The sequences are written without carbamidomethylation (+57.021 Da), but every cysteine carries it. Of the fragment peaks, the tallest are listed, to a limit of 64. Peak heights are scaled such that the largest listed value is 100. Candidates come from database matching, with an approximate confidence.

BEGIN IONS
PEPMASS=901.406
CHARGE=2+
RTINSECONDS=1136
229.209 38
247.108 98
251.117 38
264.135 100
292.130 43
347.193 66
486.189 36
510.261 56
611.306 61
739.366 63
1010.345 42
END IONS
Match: QYSNDNNNIQTYAEK
Match probability: 0.90
Modifications: none
Chemical formula: C75H112N22O30
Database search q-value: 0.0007
Measured neutral mass: 1800.797 Da
Matched peaks:
347.19  y_3
510.26  y_4
611.31  y_5
739.37  y_6
292.13  b_2
264.14  a_2

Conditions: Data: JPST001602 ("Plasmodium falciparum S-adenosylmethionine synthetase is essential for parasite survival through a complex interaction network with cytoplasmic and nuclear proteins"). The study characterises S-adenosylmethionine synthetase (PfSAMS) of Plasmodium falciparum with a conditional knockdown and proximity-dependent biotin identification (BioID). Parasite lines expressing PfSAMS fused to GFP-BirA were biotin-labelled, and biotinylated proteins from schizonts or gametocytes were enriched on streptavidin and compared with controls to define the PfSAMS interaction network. Sample details: organism: Plasmodium falciparum; strain: NF54; extract: streptavidin pull-down of biotinylated proteins; method: nanoLC-MS/MS Orbitrap Exploris 480 DDA positive mode. Enzyme used for proteolysis: trypsin. Note that fragmentation was by HCD.